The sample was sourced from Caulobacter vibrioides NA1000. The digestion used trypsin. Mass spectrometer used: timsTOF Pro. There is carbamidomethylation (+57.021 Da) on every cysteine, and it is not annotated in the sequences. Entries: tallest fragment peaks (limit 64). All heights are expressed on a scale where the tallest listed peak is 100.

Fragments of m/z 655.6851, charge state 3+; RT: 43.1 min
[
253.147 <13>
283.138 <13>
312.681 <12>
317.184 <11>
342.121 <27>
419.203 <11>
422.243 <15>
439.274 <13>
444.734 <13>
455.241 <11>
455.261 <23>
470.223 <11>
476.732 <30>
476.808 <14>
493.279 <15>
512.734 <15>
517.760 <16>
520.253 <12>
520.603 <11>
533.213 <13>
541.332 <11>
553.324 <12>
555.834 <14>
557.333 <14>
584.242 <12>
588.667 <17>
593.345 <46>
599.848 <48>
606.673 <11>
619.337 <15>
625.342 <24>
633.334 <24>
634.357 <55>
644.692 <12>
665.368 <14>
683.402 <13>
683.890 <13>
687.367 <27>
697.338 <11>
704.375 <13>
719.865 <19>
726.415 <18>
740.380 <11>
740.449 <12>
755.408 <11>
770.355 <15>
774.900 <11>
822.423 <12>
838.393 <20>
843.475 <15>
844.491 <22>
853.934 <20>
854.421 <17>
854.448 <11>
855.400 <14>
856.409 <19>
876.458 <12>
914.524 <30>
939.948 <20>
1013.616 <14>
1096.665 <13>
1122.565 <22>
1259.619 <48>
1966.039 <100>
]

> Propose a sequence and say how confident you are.
1) M(+15.99)GHIELASPVAHIWFLK [almost certain, 99%]

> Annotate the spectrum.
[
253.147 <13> n/a
283.138 <13> n/a
312.681 <12> n/a
317.184 <11> n/a
342.121 <27> b3
419.203 <11> b8-H2O²⁺
422.243 <15> y6²⁺
439.274 <13> n/a
444.734 <13> n/a
455.241 <11> n/a
455.261 <23> n/a
470.223 <11> n/a
476.732 <30> b9²⁺
476.808 <14> n/a
493.279 <15> internal-HIEL
512.734 <15> n/a
517.760 <16> n/a
520.253 <12> b5-CH4SO
520.603 <11> n/a
533.213 <13> n/a
541.332 <11> n/a
553.324 <12> n/a
555.834 <14> y9²⁺
557.333 <14> n/a
584.242 <12> b5
588.667 <17> n/a
593.345 <46> y4
599.848 <48> n/a
606.673 <11> y16³⁺
619.337 <15> n/a
625.342 <24> n/a
633.334 <24> b6-CH4SO
634.357 <55> precursor-CH4SO³⁺
644.692 <12> n/a
665.368 <14> n/a
683.402 <13> n/a
683.890 <13> n/a
687.367 <27> n/a
697.338 <11> b6
704.375 <13> b7-CH4SO
719.865 <19> n/a
726.415 <18> n/a
740.380 <11> n/a
740.449 <12> n/a
755.408 <11> n/a
770.355 <15> n/a
774.900 <11> n/a
822.423 <12> n/a
838.393 <20> n/a
843.475 <15> y6
844.491 <22> n/a
853.934 <20> n/a
854.421 <17> n/a
854.448 <11> n/a
855.400 <14> b8
856.409 <19> n/a
876.458 <12> n/a
914.524 <30> y7
939.948 <20> n/a
1013.616 <14> n/a
1096.665 <13> n/a
1122.565 <22> b11
1259.619 <48> b12
1966.039 <100> n/a
]